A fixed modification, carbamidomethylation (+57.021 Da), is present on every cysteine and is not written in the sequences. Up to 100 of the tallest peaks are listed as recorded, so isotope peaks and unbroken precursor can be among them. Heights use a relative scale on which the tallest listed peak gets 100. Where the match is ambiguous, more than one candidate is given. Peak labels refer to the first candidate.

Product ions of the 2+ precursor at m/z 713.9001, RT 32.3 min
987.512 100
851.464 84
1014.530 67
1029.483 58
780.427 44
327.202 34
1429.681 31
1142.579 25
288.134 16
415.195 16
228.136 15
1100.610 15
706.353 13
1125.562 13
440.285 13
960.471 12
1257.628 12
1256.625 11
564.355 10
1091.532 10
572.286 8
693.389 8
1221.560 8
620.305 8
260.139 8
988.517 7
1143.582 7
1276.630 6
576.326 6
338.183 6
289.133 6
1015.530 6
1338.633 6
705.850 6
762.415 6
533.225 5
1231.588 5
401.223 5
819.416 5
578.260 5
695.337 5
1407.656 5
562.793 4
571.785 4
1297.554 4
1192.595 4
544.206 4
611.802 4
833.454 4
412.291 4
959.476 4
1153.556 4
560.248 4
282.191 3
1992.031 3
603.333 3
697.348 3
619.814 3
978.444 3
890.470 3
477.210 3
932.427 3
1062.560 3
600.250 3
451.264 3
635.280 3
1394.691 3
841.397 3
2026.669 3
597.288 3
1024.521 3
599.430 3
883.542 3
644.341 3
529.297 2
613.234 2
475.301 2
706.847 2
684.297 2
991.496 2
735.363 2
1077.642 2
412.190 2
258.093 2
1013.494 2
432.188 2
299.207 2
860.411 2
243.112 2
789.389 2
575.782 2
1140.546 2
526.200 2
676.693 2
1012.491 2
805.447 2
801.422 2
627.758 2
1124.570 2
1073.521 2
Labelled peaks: 576.326: y(5), 762.415: y(7), 819.416: y(8), 890.470: y(9), 987.512: y(10), 1100.610: y(11), 228.136: b(2), 327.202: b(3), 440.285: b(4), 851.464: b(9), 801.422: y(8)-H2O, 833.454: b(9)-H2O, 299.207: a(3), 412.291: a(4), 988.517: y(10) isotope
Proposed peptide: LNVIPAGADTSIQK
How sure: high
Monoisotopic mass: 1425.7827 Da
Precursor mass error: +2.0 ppm
Bond coverage: 7 of 13
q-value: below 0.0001
From protein: OmpA-OmpF porin, OOP family (SAMN05444388_10859, A0A1M5R9S3)
Position in protein: 346-359
Organism: Flavobacterium johnsoniae
Residues whose order the peaks leave open: L1-N2, A8-D9, T10-K14
Likely also present: TANQYASELIYR (2+, m/z 714.86): 338.183: y(2), 415.195: b(4), 451.264: y(3), 564.355: y(4), 578.260: b(5), 780.427: y(6), 1014.530: y(8), 1091.532: b(10), 1142.579: y(9), 1256.625: y(10)

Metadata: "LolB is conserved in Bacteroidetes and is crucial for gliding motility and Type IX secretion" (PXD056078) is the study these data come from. The sample originates from Flavobacterium johnsoniae. Membranes pelleted by ultracentrifugation, inner membrane solubilized with N-lauroylsarcosine; FASP trypsin digestion; nanoElute2 60 min gradient, C18 25 cm column; timsTOF Pro PASEF; PEAKS label-free quantification. The protease here was trypsin. The peptides were measured on timsTOF Pro.